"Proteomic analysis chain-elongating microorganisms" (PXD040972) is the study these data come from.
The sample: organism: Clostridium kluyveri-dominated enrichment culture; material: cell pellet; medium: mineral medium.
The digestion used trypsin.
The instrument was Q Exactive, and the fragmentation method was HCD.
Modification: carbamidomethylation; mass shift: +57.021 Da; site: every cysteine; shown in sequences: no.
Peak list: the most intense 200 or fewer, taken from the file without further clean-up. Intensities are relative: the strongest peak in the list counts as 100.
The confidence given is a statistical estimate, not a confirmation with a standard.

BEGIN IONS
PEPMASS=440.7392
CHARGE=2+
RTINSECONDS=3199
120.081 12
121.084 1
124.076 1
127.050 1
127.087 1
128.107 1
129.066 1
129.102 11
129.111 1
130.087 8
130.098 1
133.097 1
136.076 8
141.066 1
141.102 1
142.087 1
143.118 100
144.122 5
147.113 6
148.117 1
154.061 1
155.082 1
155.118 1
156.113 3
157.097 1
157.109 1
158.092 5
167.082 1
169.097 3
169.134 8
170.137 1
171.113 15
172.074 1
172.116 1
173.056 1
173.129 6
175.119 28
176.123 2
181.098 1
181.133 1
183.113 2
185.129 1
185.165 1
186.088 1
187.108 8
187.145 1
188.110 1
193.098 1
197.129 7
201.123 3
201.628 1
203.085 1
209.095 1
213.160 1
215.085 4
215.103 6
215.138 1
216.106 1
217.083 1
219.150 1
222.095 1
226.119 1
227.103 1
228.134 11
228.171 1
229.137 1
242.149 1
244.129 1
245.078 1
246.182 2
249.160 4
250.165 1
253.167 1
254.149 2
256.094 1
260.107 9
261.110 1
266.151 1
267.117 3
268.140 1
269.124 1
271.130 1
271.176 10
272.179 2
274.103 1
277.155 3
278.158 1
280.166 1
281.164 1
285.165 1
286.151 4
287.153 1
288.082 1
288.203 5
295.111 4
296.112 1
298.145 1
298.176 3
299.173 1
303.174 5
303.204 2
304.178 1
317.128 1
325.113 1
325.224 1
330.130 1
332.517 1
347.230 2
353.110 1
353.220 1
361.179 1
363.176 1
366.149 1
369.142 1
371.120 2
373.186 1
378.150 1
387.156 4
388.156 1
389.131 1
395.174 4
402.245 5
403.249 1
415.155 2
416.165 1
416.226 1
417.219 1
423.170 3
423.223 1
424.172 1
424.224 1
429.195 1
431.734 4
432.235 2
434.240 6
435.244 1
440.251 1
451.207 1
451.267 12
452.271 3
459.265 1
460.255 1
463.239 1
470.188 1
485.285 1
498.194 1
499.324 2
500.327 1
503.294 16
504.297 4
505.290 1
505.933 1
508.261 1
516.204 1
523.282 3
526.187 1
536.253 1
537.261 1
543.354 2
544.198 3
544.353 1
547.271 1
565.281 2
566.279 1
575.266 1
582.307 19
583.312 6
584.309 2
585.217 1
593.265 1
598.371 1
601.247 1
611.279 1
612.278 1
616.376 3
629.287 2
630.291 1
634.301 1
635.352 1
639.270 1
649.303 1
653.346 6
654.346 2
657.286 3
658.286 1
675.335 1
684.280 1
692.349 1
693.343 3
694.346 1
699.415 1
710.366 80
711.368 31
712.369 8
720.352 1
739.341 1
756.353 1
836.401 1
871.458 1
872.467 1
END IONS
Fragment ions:
* 175.119 = y1 +R
* 288.203 = y2 +L
* 451.267 = y3 +Y
* 582.307 = y4 +M
* 653.346 = y5 +A
* 710.366 = y6 +G
* 171.113 = b2 +GI
* 228.134 = b3 +G
* 299.173 = b4 +A
* 157.109 = y1-H2O
* 158.092 = y1-NH3
* 271.176 = y2-NH3
* 434.240 = y3-NH3
* 565.281 = y4-NH3
* 693.343 = y6-NH3
* 281.164 = b4-H2O
* 575.266 = b6-H2O
* 143.118 = a2
* 431.734 = parent-H2O++
* 129.066 = int(GA)
* 203.085 = int(AM)
* 242.149 = int(IGA)
* 249.160 = int(YL-CO)
* 260.107 = int(GAM)
* 267.117 = int(MY-CO)
* 277.155 = int(YL)
* 295.111 = int(MY)
* 366.149 = int(AMY)
* 423.170 = int(GAMY)
* 136.076 = imm. Y
* 144.122 = a2 13C
* 172.116 = b2 13C
* 176.123 = y1 13C
* 229.137 = b3 13C
* 250.165 = int(YL-CO) 13C
* 261.110 = int(GAM) 13C
* 272.179 = y2-NH3 13C
* 278.158 = int(YL) 13C
* 296.112 = int(MY) 13C
* 424.172 = int(GAMY) 13C
* 432.235 = parent-H2O++ 13C
* 435.244 = y3-NH3 13C
* 452.271 = y3 13C
* 566.279 = y4-NH3 13C
* 583.312 = y4 13C
* 654.346 = y5 13C
* 694.346 = y6-NH3 13C
* 711.368 = y6 13C
* 712.369 = y6 13C2
Top candidate: GIGAMYLR, 0.99
Modified residues: none
Formula: C39H65N11O10S
Theoretical neutral mass: 879.4637 Da
Precursor error: +0.2 ppm
Intensity explained: 62%
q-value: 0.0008
Observed mass: 879.464 Da
Residues the ladder does not order: G1-I2